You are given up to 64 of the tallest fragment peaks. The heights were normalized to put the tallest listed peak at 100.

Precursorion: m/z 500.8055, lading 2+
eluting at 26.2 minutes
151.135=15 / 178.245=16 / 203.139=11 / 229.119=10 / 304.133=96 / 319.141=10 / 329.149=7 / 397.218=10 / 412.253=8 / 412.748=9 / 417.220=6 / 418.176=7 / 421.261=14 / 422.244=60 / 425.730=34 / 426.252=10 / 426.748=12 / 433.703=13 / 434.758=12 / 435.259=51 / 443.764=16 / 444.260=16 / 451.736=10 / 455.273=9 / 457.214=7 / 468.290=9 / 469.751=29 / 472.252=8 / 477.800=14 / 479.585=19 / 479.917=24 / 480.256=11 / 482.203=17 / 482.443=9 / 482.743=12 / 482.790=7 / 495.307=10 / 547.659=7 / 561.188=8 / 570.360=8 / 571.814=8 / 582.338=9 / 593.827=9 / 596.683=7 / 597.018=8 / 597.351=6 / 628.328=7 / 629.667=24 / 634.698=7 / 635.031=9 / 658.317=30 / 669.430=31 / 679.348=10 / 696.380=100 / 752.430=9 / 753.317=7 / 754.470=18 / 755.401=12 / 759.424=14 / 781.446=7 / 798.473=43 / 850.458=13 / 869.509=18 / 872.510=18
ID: KLKEAVEAI
Match probability: 0.80
Other candidates: KLLKDAEAL (confidence 0.20)
Different peptides fit this precursor.
Precursor neutral mass: 999.596 Da
Fragment matches (top candidate): 203.139 y2, 759.424 y7, 872.510 y8, 570.360 b5, 669.430 b6, 798.473 b7, 869.509 b8, 435.259 b8²⁺, 781.446 b7-NH3, 426.252 b8-H2O²⁺, 426.748 b8-NH3²⁺
Probable co-eluting peptide: GRAPISNPGM (2+, m/z 500.26): 304.133 y3, 418.176 y4, 495.307 b5, 582.338 b6, 696.380 b7, 850.458 b9

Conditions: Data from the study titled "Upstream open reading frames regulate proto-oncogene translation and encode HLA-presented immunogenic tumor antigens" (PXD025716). Taxonomy: Homo sapiens. Sample conditions: material: CD34-enriched hematopoietic progenitor cells from mobilized blood; clinical group: benign (no hematological malignancy); extract: HLA class I peptides (W6/32 immunoaffinity); method: nano-LC-MS/MS, Orbitrap Fusion Lumos, CID, positive. Digestion enzyme: none used. Fragmentation technique: CID.